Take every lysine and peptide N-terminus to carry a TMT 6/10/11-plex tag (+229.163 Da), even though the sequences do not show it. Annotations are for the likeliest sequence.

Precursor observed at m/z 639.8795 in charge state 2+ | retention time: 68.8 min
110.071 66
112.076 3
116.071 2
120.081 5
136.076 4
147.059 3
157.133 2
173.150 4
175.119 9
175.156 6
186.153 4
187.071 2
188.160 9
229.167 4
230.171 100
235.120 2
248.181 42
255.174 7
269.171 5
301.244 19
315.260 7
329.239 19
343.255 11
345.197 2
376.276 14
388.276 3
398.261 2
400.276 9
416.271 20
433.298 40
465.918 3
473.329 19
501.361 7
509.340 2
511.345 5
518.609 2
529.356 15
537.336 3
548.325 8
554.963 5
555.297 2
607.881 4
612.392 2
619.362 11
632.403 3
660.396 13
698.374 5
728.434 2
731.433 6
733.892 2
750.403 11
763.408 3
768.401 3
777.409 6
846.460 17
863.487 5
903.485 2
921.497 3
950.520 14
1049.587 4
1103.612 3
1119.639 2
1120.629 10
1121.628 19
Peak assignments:
376.28  y1
433.30  y2
548.33  y3
619.36  y4
750.40  y5
863.49  y6
950.52  y7
329.24  b1
416.27  b2
529.36  b3
660.40  b4
731.43  b5
846.46  b6
903.49  b7
398.26  b2-H2O
511.35  b3-H2O
301.24  a1
388.28  a2
501.36  a3
632.40  a4
230.17  tag ion
Putative IDs:
- VSLMADGK (prob. 99%)
Chemical formula: C50[13C]8H101N11[15N]2O16S; Theoretical neutral mass: 1277.7419 Da; Intensity explained: 52%; Backbone bonds with an ion: 7 of 7; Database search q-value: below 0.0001; Protein match: E3 ubiquitin-protein ligase ZFP91 (ZFP91, Q96JP5); Protein positions: 526-533; Neutral mass: 1277.744 Da; Residues whose order the peaks leave open: none

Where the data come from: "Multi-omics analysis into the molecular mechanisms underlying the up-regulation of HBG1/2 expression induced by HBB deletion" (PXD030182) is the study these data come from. Species sampled: Homo sapiens. Conditions of this sample: strain: HUDEP2; material: cells; mixed conditions: wild type and HBB knockout. enzyme=trypsin. MS2 spectra: HCD, acquired on LTQ Orbitrap.